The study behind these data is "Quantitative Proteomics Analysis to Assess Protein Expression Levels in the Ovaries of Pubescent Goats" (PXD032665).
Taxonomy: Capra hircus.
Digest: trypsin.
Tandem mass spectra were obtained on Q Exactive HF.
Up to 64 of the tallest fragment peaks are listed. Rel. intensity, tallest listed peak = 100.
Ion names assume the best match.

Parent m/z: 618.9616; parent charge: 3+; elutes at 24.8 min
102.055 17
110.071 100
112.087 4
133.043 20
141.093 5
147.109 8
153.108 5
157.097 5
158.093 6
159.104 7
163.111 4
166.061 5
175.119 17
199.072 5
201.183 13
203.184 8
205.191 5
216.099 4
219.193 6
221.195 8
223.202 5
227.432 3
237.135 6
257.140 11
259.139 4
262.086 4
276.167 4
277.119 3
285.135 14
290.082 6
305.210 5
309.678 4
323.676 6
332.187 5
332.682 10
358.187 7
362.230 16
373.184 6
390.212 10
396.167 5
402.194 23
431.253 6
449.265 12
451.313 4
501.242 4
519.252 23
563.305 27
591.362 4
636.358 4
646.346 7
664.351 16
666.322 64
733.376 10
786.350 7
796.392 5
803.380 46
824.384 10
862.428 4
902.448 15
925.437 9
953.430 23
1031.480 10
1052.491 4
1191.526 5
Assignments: E immonium at 102.055, H immonium at 110.071, R-NH3 immonium at 112.087, C(cam) immonium at 133.043, y1-NH3 at 158.093, y1 at 175.119, internal-NT at 216.099, internal-VH at 237.135, internal-HF-CO at 257.140, y2-NH3 at 259.139, internal-TC[+57.0215] at 262.086, y2 at 276.167, internal-FE at 277.119, internal-HF at 285.135, internal-C[+57.0215]E at 290.082, cleaved tag at 305.210, b1 at 362.230, y3-NH3 at 373.184, y3 at 390.212, y6(2+) at 402.194, b2-H2O at 431.253, b2 at 449.265, y4-H2O at 501.242, y4 at 519.252, b3 at 563.305, a4 at 636.358, b4-H2O at 646.346, b4 at 664.351, y5 at 666.322, y6-NH3 at 786.350, a5 at 796.392, y6 at 803.380, b5 at 824.384, y7 at 902.448, a6 at 925.437, b6 at 953.430, y8 at 1031.480, b7 at 1052.491, y9 at 1191.526
Best match: [+304.2054]-GSNTC[+57.0215]EVHFENTR, very strong
Mods: an iTRAQ 8-plex tag on the N-terminus and carbamidomethylation on C5 | Precursor error: -0.2 ppm | Intensity explained: 79% | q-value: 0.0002 | Stretches of unproven order: none